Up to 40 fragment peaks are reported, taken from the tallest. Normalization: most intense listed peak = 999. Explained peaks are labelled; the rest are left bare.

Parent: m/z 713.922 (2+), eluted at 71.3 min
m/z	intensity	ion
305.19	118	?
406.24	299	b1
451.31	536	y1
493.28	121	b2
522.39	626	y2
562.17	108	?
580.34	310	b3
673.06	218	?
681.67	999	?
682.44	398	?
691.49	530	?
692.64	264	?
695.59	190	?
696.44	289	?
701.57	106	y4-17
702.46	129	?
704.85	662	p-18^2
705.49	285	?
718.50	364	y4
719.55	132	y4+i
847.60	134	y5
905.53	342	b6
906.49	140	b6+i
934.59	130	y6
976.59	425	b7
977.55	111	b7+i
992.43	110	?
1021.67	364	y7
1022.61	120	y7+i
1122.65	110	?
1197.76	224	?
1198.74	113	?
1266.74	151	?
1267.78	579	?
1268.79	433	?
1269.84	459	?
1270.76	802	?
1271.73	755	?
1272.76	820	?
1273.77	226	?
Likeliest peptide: (tmtpro)-TSSEPVAK(tmtpro) - near certain, 99%
Matched intensity: 37%
Bond coverage: 6 of 7
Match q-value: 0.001
Precursor neutral mass: 1425.829 Da
Stretches of unproven order: P5-V6

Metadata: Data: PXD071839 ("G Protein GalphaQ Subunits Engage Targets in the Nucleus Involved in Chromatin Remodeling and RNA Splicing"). organism=Homo sapiens. Conditions of this sample: strain: HEK293A; material: cells; extract: streptavidin pulldown of biotinylated proteins; multiplexed conditions: Galphaq(Q209L)-TurboID, Galphaq(wild type)-TurboID, TurboID-CaaX control. Protease used: trypsin. MS/MS on Orbitrap Fusion, fragmentation by CID. Low-resolution MS/MS; allow 0.5 m/z on fragment masses.